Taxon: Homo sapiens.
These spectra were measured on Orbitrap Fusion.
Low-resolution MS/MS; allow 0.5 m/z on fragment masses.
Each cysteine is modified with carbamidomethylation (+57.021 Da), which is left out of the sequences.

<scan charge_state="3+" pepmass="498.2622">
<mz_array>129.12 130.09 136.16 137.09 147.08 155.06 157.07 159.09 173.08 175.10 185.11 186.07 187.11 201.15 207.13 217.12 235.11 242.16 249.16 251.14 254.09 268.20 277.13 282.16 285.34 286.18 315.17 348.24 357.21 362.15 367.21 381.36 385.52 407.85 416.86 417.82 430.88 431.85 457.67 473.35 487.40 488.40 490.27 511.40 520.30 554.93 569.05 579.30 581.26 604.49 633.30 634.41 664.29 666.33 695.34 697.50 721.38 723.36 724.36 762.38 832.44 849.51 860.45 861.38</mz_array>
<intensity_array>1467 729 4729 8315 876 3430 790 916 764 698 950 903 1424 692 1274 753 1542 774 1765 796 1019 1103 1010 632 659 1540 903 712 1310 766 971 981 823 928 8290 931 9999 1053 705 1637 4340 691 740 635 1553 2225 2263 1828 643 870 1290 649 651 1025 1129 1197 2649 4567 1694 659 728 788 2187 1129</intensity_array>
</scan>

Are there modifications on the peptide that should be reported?
Yes, a heavy SILAC label on R3 and a heavy SILAC label on K13.

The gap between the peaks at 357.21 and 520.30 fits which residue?
A difference of 163.09 is observed; it matches tyrosine (Y), residue mass 163.06.

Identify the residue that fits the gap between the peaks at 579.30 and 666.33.
For a gap of 87.03, the match is serine (S), with residue mass 87.03.

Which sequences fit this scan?
VTR(+10.01)PDSGHLYAMK(+8.01), probability 99%

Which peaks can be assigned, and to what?
136.16 imm(Y)
137.09 y(1)-H2O
155.06 y(1)
173.08 a(2)
201.15 b(2)
268.20 y(2)-H2O
286.18 y(2)
357.21 y(3)
362.15 b(7)++
367.21 b(3)
430.88 b(8)++
457.67 y(8)++
487.40 b(9)++
520.30 y(4)
554.93 y(10)-H2O++
569.05 b(10)++
579.30 b(5)
604.49 b(11)++
633.30 y(5)
634.41 y(5) isotope
666.33 b(6)
697.50 y(12)++
723.36 b(7)
724.36 b(7) isotope
860.45 b(8)
861.38 b(8) isotope